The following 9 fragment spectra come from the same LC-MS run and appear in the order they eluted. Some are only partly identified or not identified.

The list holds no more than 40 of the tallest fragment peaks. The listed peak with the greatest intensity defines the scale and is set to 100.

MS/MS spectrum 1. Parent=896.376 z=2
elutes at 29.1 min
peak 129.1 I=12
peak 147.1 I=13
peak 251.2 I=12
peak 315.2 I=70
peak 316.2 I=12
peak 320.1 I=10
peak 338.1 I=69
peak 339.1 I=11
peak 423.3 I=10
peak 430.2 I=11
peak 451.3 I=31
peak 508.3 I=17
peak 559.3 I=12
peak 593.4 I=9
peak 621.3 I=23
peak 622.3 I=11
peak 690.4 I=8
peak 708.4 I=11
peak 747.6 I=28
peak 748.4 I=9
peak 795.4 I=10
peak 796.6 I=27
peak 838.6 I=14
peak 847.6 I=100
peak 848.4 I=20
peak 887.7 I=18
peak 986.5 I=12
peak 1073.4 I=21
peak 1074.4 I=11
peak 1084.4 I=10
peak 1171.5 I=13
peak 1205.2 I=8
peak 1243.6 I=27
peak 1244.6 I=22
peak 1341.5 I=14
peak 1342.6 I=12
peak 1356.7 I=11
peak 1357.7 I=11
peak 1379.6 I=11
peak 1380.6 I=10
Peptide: AEHLGLSGADS(ph)DEDPAK [high, 90%]
Modified residues: phosphorylation on S11
Intensity explained: 86%
Fragment assignments:
m/z 147.1: y1 +K
m/z 315.2: y3 +PA
m/z 430.2: y4 +D
m/z 559.3: y5 +E
m/z 1084.4: y10
m/z 1171.5: y11 +S
m/z 1341.5: y13 +GL
m/z 796.6: y15++ +HL
m/z 338.1: b3 +AEH
m/z 451.3: b4 +L
m/z 508.3: b5 +G
m/z 621.3: b6 +L
m/z 708.4: b7 +S
m/z 129.1: y1-H2O
m/z 986.5: y10-H3PO4
m/z 1073.4: y11-H3PO4
m/z 1243.6: y13-H3PO4
m/z 1356.7: y14-H3PO4
m/z 747.6: y15-H3PO4++
m/z 320.1: b3-H2O
m/z 1379.6: b14-H3PO4
m/z 423.3: a4
m/z 593.4: a6
m/z 847.6: precursor-H3PO4++
m/z 887.7: precursor-H2O++
m/z 622.3: b6 isotope
m/z 1074.4: y11-H3PO4 isotope
m/z 1244.6: y13-H3PO4 isotope
m/z 1342.6: y13 isotope
m/z 1357.7: y14-H3PO4 isotope
m/z 1380.6: b14-H3PO4 isotope

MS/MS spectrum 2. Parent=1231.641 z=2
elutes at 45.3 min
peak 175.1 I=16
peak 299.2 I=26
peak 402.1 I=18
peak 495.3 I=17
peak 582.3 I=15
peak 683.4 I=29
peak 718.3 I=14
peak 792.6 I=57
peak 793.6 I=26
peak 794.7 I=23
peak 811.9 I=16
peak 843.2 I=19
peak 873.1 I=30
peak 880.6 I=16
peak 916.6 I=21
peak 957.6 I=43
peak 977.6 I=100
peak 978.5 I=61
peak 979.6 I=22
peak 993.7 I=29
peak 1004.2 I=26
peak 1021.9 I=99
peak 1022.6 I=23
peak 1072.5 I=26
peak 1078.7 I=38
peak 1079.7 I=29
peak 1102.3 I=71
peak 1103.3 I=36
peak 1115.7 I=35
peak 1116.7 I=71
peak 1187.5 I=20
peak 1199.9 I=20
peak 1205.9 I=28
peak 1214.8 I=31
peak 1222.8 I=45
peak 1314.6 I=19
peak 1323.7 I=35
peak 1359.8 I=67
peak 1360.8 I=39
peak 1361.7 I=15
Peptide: GSSSTPNSPVTSPALTPGQINAHLK selected as M+1 [high, 90%]
Modified residues: none
Intensity explained: 41%
Fragment assignments:
m/z 582.3: y5
m/z 880.6: y8 +GQI
m/z 977.6: y9 +P
m/z 1078.7: y10 +T
m/z 1359.8: y13 +PAL
m/z 1021.9: y20++
m/z 1072.5: y21++ +T
m/z 1115.7: y22++ +S
m/z 718.3: b8
m/z 402.1: b5-H2O
m/z 978.5: y9 isotope
m/z 1079.7: y10 isotope
m/z 1360.8: y13 isotope

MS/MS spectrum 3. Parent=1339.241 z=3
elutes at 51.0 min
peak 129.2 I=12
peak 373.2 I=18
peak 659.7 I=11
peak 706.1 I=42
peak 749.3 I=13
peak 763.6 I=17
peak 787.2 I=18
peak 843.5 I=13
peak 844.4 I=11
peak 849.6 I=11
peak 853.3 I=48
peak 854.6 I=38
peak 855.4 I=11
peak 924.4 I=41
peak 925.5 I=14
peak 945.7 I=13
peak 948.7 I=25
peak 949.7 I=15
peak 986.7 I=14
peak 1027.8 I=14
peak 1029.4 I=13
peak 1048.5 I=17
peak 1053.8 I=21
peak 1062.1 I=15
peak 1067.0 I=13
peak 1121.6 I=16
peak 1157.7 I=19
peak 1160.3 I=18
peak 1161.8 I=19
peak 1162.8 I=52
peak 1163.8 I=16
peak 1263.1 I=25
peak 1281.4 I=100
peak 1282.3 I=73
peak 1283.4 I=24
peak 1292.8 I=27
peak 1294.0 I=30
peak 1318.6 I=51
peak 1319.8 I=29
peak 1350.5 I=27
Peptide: GLTCQVFEQDTPGDERTGPEDVDDPQHCSGSPEDTPR selected as M+1 [low, 55%]; else anything else [low, 45%]
Fragment assignments:
m/z 373.2: y3 +TPR
m/z 945.7: y9
m/z 1048.5: y10 +C
m/z 706.1: y13++ +PQH
m/z 763.6: y14++ +D
m/z 749.3: b7
m/z 1121.6: b10 +EQD
m/z 1294.0: b24-H2O++

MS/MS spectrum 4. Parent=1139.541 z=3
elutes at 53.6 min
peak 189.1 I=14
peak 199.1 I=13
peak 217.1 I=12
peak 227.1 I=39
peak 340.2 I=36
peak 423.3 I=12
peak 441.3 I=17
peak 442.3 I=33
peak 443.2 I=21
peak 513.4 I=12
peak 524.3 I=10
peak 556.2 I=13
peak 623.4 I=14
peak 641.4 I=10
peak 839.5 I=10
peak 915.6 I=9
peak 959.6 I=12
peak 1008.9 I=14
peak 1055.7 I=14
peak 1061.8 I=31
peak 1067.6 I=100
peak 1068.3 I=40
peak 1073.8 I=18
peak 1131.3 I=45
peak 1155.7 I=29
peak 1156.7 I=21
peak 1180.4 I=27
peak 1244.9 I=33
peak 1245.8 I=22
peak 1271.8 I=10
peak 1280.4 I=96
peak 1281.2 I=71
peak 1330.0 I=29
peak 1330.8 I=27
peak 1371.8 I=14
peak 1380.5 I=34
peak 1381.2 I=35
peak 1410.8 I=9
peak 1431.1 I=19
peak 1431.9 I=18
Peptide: SEPELTTVAEVDESN(deam)GEEKSEPVSETEAPVVK [high, 85%]; else anything else [very low, 15%]
Modified residues: deamidation on N15
Intensity explained: 47%
Fragment assignments:
m/z 442.3: y4
m/z 513.4: y5 +A
m/z 959.6: y9
m/z 1155.7: y11 +PV
m/z 1371.8: y13 +SE
m/z 1008.9: y19++
m/z 1073.8: y20++ +E
m/z 1131.3: y21++ +D
m/z 1244.9: y23++ +EV
m/z 1280.4: y24++ +A
m/z 1330.0: y25++ +V
m/z 1380.5: y26++ +T
m/z 1431.1: y27++ +T
m/z 217.1: b2 +SE
m/z 556.2: b5 +PEL
m/z 199.1: b2-H2O
m/z 839.5: b8-H2O
m/z 189.1: a2
m/z 1180.4: b22++ or y22++
m/z 1271.8: b12 or y24-H2O++

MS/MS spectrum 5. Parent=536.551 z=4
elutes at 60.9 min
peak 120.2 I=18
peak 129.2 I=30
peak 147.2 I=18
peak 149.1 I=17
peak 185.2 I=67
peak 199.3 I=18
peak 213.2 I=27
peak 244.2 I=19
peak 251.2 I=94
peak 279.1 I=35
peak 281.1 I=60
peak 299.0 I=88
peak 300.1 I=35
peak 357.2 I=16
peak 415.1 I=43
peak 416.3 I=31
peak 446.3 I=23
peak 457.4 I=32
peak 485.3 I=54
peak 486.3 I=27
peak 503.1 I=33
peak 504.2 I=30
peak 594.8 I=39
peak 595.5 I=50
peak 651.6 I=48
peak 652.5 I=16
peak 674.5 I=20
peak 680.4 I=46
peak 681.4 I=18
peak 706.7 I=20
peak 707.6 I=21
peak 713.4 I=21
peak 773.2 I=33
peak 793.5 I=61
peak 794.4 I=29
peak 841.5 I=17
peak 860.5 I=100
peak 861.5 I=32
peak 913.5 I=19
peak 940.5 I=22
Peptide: HLSFIDQLIEDKKVLSEK selected as M+1 [high, 90%]
Modified residues: none
Intensity explained: 27%
Fragment assignments:
m/z 147.2: y1 +K
m/z 594.8: y10++
m/z 651.6: y11++ +L
m/z 773.2: y13++ +DQ
m/z 251.2: b2 +HL
m/z 485.3: b4 +SF
m/z 713.4: b6 +ID
m/z 357.2: b6++
m/z 841.5: b7 +Q
m/z 129.2: y1-H2O
m/z 120.2: immonium F

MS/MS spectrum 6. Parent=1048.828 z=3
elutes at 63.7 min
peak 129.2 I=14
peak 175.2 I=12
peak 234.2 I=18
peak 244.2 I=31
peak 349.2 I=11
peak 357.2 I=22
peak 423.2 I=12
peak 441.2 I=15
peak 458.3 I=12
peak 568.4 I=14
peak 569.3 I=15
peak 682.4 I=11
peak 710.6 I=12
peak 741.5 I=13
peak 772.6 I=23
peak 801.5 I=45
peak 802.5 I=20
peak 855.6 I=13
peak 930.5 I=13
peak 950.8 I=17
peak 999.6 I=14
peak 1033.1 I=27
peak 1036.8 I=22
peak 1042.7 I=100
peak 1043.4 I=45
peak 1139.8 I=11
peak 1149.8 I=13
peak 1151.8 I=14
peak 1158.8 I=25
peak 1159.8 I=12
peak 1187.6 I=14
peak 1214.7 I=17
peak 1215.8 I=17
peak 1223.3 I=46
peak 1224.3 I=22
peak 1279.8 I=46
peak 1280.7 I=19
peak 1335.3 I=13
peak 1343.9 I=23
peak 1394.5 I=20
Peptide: QDITQLEESIRADTPSGDEQEPNGALDSK selected as M+1 [high, 90%]
Modified residues: none
Intensity explained: 69%
Fragment assignments:
m/z 234.2: y2 +SK
m/z 349.2: y3 +D
m/z 175.2: y3++
m/z 801.5: y8
m/z 930.5: y9 +E
m/z 1187.6: y11 +EQ
m/z 772.6: y15++
m/z 1158.8: y22++
m/z 1223.3: y23++ +E
m/z 1279.8: y24++ +L
m/z 1343.9: y25++ +Q
m/z 1394.5: y26++ +T
m/z 244.2: b2 +QD
m/z 357.2: b3 +I
m/z 458.3: b4 +T
m/z 1043.4: b19++
m/z 129.2: y1-H2O
m/z 1149.8: y22-H2O++
m/z 441.2: b4-NH3
m/z 569.3: b5-NH3
m/z 682.4: b6-NH3
m/z 1042.7: precursor-H2O+++
m/z 802.5: y8 isotope

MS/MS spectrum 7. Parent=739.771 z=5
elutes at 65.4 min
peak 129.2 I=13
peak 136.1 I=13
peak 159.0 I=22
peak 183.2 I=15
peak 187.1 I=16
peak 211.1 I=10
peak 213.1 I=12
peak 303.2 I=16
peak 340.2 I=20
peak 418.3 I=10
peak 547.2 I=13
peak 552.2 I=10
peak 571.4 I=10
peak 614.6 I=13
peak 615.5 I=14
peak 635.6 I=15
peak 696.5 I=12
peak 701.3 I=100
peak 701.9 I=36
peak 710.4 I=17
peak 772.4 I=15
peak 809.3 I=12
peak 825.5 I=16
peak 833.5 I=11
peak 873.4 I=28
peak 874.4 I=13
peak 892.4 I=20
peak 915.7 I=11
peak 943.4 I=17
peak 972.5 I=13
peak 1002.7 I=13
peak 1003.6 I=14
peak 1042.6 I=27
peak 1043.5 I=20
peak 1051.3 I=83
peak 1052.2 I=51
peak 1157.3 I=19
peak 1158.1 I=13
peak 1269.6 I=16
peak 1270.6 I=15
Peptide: VSTDLLREGAPIEPDPPVSHWKPEAVYYEDGAR selected as M+1 [high, 90%]
Modified residues: none
Intensity explained: 56%
Fragment assignments:
m/z 303.2: y3 +GAR
m/z 418.3: y4 +D
m/z 547.2: y5 +E
m/z 710.4: y6 +Y
m/z 873.4: y7 +Y
m/z 972.5: y8 +V
m/z 1043.5: y9 +A
m/z 1269.6: y11 +PE
m/z 1002.7: y17++
m/z 1051.3: y18++ +P
m/z 701.3: y18+++
m/z 1157.3: y20++ +PD
m/z 187.1: b2 +VS
m/z 1042.6: b10
m/z 136.1: immonium Y
m/z 159.0: immonium W
m/z 874.4: y7 isotope
m/z 1270.6: y11 isotope

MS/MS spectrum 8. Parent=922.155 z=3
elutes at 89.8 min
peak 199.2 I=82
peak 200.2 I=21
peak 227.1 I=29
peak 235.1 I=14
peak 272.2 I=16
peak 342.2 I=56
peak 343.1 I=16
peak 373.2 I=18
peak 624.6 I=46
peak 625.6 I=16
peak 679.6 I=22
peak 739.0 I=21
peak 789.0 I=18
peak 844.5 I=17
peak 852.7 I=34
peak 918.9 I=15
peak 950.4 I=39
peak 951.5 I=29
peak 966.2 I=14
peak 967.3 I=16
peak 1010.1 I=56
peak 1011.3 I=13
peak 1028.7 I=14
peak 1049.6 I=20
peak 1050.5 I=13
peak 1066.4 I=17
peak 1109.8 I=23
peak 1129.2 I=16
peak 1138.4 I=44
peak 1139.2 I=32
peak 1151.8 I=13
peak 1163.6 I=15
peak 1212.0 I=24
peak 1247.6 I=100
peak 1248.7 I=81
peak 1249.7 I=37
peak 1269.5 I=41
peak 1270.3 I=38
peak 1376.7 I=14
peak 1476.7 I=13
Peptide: LLDFGSLSNLQVTQ(deam)PTVGMNFKTPR [very low, 20%]; else LLDFGSLSNLQ(deam)VTQPTVGMNFKTPR [very low, 15%]; else LLDFGSLSN(deam)LQVTQPTVGMNFKTPR [very low, 15%]; else LLDFGSLSNLQVTQPTVGMNFKTPR selected as M+1 [very low, 15%]; else anything else [very low, 35%]
Fragment assignments (top candidate):
m/z 272.2: y2 +PR
m/z 373.2: y3 +T
m/z 950.4: y8
m/z 1049.6: y9 +V
m/z 1247.6: y11 +PT
m/z 624.6: y11++
m/z 1376.7: y12 +Q(deam)
m/z 789.0: y14++ +VT
m/z 852.7: y15++ +Q
m/z 1010.1: y18++ +SNL
m/z 1066.4: y19++ +L
m/z 1109.8: y20++ +S
m/z 1138.4: y21++ +G
m/z 1212.0: y22++ +F
m/z 1269.5: y23++ +D
m/z 227.1: b2 +LL
m/z 342.2: b3 +D
m/z 199.2: a2
m/z 951.5: y8 isotope
m/z 1050.5: y9 isotope
m/z 1248.7: y11 isotope

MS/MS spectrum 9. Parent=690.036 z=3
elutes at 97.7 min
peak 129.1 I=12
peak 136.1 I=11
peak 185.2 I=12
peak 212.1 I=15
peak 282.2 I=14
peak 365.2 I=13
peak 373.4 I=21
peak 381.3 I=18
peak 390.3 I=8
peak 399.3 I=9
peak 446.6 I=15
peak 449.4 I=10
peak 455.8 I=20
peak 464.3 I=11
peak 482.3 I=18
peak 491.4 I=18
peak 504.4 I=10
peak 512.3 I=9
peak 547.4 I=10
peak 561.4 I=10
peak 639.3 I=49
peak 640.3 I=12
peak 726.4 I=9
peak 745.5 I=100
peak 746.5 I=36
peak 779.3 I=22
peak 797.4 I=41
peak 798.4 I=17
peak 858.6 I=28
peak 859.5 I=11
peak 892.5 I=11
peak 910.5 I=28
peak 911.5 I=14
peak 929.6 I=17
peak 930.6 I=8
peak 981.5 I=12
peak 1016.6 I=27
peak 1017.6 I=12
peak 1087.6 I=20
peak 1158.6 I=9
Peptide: RYAIC(diox)SALAASALPALVMSK [high, 85%]; else anything else [very low, 15%]
Modified residues: dioxidation on C5
Intensity explained: 78%
Fragment assignments:
m/z 365.2: y3 +MSK
m/z 464.3: y4 +V
m/z 745.5: y7 +PAL
m/z 373.4: y7++
m/z 858.6: y8 +L
m/z 929.6: y9 +A
m/z 1016.6: y10 +S
m/z 1087.6: y11 +A
m/z 1158.6: y12 +A
m/z 504.4: b4
m/z 639.3: b5 +C(diox)
m/z 726.4: b6 +S
m/z 797.4: b7 +A
m/z 399.3: b7++
m/z 910.5: b8 +L
m/z 455.8: b8++
m/z 981.5: b9 +A
m/z 491.4: b9++
m/z 779.3: b7-H2O
m/z 892.5: b8-H2O
m/z 561.4: b11-H2O++
m/z 129.1: a1 or y1-H2O
m/z 136.1: immonium Y
m/z 640.3: b5 isotope
m/z 798.4: b7 isotope
m/z 859.5: y8 isotope
m/z 911.5: b8 isotope
m/z 930.6: y9 isotope
m/z 1017.6: y10 isotope

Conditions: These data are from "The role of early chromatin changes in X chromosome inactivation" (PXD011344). The analysed material came from Mus musculus. Recorded for this sample: strain: TX1072 female embryonic stem cell line or derived clone; material: embryonic stem cell nuclear extract; extract: anti-FLAG immunoprecipitation, on-bead digest. Cleaved with trypsin. Precursors were fragmented using HCD; instrument: Orbitrap Fusion. MS2 resolution: low (0.5 m/z tolerance).